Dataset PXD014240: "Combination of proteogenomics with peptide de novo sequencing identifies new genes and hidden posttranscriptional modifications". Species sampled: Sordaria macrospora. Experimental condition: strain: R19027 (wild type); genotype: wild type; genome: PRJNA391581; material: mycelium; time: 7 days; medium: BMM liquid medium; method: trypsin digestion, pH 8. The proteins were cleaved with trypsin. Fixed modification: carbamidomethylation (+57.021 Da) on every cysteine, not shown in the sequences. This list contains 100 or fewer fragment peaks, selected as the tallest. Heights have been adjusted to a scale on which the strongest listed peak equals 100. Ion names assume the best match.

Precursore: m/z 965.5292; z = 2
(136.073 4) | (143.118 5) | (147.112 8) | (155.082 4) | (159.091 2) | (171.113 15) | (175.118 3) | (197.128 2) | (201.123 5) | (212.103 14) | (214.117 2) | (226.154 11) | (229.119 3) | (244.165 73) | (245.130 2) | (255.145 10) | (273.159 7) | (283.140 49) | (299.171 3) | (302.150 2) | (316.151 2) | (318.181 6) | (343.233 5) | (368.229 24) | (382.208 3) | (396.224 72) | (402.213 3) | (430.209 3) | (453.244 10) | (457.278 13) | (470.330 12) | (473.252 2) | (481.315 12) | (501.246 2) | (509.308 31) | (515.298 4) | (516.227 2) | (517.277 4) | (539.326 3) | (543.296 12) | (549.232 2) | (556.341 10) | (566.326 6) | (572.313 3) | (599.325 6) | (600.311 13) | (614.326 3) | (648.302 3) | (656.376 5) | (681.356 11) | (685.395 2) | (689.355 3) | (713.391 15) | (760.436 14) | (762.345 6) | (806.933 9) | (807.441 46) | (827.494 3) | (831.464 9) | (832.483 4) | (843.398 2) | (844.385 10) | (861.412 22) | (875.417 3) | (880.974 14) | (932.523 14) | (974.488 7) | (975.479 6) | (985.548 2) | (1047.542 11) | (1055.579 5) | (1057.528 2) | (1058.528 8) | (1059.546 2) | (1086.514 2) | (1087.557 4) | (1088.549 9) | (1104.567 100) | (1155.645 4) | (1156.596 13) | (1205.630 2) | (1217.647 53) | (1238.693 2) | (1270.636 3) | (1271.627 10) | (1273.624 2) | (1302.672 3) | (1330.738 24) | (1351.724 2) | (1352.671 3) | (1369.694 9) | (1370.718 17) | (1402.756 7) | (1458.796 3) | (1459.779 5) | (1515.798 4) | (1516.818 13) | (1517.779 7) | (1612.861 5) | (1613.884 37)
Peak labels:
| m/z | ion |
|---|---|
| 143.118 | a2 |
| 147.112 | y1 |
| 171.113 | b2 |
| 212.103 | internal PGG |
| 226.154 | y2-H2O |
| 244.165 | y2 |
| 283.140 | internal PGGA |
| 299.171 | internal GGAL |
| 302.150 | internal FPG |
| 318.181 | b3 |
| 343.233 | y3 |
| 396.224 | internal PGGAL |
| 457.278 | y4 |
| 509.308 | internal PGGALI |
| 539.326 | y5-NH3 |
| 556.341 | y5 |
| 572.313 | a7 |
| 600.311 | b7 |
| 713.391 | b8 |
| 760.436 | y7 |
| 806.933 | y17^2+ |
| 831.464 | y8 |
| 932.523 | y9 |
| 1047.542 | y10 |
| 1087.557 | y11-NH3 |
| 1104.567 | y11 |
| 1217.647 | y12 |
| 1330.738 | y13 |
| 1458.796 | y15 |
| 1515.798 | y16 |
| 1612.861 | y17 |
Top hit: VAFPGGALIGDTAGFVNVPK
Posterior probability: 99%
Mods: none
Molecular formula: C90H140N22O25
Backbone bonds with an ion: 16 of 19
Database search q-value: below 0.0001
Protein's organism: Sordaria macrospora
Precursor neutral mass: 1929.044 Da
Order not fixed by the main ion series: V1-A2, G6-A7, G14-F15